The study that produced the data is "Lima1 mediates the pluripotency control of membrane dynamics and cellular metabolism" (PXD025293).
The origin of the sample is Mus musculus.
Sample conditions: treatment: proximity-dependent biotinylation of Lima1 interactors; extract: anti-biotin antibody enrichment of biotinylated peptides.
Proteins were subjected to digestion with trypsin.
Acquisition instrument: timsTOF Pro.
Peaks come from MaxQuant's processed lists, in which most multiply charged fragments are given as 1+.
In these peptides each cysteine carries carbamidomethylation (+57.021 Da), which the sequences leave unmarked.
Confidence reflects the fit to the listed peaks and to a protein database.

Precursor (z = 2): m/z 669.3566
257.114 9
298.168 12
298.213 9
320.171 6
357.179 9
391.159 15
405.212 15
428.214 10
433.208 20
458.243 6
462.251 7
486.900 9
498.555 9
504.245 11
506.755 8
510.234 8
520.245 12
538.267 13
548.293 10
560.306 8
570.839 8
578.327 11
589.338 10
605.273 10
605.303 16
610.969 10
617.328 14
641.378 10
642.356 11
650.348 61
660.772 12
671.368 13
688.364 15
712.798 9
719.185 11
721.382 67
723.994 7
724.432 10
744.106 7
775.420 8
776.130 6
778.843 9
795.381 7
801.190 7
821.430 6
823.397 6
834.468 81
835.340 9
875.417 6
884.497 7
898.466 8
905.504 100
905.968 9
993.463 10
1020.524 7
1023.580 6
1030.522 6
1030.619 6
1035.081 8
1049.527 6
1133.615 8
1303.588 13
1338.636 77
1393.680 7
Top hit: FGDIALAIGGEFK [high, 90%]
PTMs: none
Monoisotopic mass: 1336.7027 Da
Explained intensity: 44%
Cleavages seen: 5 of 12
Protein match: Importin subunit beta-1 (Kpnb1, P70168)
Position in protein: 717-729
Protein's organism: Mus musculus
Neutral mass: 1336.699 Da
Specificity: one end was not made by the enzyme
Fragment matches: 298.213 [internal IAL]; 391.159 [internal GGEF]; 405.212 [y3-18]; 433.208 [b4]; 504.245 [b5]; 617.328 [b6]; 650.348 [y6]; 688.364 [b7]; 721.382 [y7]; 834.468 [y8]; 905.504 [y9]; 1133.615 [y11]